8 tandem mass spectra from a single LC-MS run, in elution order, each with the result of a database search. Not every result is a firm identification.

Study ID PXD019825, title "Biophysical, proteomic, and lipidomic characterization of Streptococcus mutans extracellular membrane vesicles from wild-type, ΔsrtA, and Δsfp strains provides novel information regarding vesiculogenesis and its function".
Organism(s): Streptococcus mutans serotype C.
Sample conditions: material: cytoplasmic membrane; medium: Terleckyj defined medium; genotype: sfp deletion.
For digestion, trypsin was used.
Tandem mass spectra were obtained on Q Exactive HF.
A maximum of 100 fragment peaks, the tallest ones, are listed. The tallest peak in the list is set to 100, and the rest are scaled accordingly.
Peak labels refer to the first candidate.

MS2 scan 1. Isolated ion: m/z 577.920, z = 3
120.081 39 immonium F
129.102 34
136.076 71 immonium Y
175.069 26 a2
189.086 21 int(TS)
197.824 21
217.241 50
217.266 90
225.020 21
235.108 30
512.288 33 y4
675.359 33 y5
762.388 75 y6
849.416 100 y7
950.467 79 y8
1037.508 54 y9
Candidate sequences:
1) N[Deamidated]SEDFTSTSSYSHIR	85%
2) anything else	15%
Molecular formula: C72H106N20O30 | Theoretical neutral mass: 1730.7384 Da | Bond coverage: 6 of 14 | Source protein: Uncharacterized protein (IGS65_000545, A0AAX1K3T2) | Protein positions: 131-145 | Neutral mass: 1730.738 Da | Residues the ladder does not order: N1-T6, S12-R15

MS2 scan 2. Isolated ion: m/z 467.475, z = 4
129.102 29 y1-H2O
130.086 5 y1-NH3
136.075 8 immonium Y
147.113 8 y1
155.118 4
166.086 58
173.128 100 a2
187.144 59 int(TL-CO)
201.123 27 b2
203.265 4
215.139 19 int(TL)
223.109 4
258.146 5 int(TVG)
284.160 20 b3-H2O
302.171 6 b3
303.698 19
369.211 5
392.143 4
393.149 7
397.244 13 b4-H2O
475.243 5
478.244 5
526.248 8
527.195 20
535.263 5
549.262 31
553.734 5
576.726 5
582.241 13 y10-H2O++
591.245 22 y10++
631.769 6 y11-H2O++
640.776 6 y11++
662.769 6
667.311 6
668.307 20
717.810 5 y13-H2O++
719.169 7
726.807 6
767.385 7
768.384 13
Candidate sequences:
1) TVTLATVGTTNPFSYEK, carrying a calcium ion in place of two protons (+37.947 Da) at an undetermined site	40%
2) anything else	60%
Neutral mass: 1865.871 Da

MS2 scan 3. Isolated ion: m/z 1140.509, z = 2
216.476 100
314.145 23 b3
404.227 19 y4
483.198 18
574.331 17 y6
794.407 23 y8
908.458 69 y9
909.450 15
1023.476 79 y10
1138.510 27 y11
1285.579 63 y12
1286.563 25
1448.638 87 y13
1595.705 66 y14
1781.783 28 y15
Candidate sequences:
1) NAQGQWFYFDN[Deamidated]NGYAVTGAR	55%
2) NAQGQWFYFDNN[Deamidated]GYAVTGAR	40%
Positional isomers that this scan does not fully resolve.
Source protein: Glucosyltransferase-I (gtfB, P08987) | Neutral mass: 2279.003 Da

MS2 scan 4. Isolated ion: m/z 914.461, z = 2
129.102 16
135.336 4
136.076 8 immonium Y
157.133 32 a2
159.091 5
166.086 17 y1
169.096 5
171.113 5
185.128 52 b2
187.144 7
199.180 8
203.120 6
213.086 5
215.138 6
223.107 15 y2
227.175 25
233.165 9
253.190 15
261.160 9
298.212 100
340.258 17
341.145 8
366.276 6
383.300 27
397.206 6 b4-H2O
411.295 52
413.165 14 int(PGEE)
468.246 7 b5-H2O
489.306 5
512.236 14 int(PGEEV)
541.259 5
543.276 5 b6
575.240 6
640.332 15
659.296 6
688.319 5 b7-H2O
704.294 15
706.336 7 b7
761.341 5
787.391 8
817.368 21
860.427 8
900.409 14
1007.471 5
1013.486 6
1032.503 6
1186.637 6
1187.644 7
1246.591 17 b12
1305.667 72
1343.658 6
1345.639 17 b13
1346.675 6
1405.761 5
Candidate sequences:
1) AIETAGYKPGEEVFLGF	90%
Molecular formula: C86H126N18O26 | Theoretical neutral mass: 1826.9091 Da | Bond coverage: 7 of 16 | Source protein: Enolase (eno, Q8DTS9) | Protein positions: 225-241 | Neutral mass: 1826.907 Da | Residues the ladder does not order: A1-I2, E3-G6, K8-E12, F14-L15

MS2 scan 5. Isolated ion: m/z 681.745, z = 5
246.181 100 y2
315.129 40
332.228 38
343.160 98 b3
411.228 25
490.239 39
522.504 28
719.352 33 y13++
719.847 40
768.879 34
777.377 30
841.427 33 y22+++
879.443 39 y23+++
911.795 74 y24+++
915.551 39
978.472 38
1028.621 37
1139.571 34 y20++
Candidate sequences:
1) INDLTDPNMLAHLLKYDSTQGRFDGN[Deamidated]VEVK	25%
2) INDLTDPNMLAHLLKYDSTQGRFDGNVEVK as its M+1 isotope	20%
3) INDLTDPNMLAHLLKYDSTQ[Deamidated]GRFDGNVEVK	15%
4) anything else	40%
Neutral mass: 3403.689 Da

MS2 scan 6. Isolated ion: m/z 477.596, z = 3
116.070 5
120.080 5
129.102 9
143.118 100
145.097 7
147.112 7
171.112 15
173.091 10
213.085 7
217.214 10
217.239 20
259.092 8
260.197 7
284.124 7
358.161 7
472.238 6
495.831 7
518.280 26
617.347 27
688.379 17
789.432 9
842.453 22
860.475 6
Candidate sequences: no reliable match
Neutral mass: 1429.766 Da

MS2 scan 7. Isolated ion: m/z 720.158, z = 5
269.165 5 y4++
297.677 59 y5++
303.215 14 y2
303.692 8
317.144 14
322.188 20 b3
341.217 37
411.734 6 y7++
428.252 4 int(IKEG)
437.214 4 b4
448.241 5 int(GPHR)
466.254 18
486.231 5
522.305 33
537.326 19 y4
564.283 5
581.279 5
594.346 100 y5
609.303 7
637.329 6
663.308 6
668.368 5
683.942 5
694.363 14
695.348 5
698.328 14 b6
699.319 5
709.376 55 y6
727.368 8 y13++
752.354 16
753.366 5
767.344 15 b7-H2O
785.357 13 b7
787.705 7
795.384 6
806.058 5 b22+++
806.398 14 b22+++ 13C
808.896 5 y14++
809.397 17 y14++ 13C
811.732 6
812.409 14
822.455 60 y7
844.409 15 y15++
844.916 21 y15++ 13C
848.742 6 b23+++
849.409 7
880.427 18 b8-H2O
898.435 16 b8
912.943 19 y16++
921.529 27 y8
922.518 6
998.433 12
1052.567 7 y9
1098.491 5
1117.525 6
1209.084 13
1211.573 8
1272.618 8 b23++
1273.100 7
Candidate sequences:
1) ALHDNFSIKEGLMTTIHAYTGDQMVLDGPHRK as its M+1 isotope	45%
2) anything else	55%
Neutral mass: 3595.754 Da (M+1 peak)

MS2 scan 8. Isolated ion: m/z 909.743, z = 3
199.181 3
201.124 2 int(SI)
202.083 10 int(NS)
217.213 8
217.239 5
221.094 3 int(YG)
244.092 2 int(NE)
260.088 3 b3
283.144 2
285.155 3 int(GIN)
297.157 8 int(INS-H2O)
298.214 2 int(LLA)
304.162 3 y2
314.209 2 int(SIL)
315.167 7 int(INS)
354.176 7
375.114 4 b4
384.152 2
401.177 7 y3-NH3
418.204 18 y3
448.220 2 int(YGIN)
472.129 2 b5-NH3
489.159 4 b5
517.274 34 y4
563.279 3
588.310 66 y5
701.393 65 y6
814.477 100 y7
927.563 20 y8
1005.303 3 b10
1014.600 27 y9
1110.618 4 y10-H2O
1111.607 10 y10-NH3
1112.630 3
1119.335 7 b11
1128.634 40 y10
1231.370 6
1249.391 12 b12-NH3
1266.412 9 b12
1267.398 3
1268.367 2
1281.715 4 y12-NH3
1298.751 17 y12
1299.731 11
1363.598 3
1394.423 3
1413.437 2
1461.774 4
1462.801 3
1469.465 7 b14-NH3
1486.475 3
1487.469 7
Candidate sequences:
1) SGDDNN[Deamidated]GDNDNFYGINSILLAVNER	75%
2) SGDDNNGDN[Deamidated]DNFYGINSILLAVNER	15%
Positional isomers that this scan does not fully resolve.
Source protein: Adhesin (IGS65_004350, A0AAX1K4J4) | Protein positions: 108-132 | Neutral mass: 2726.207 Da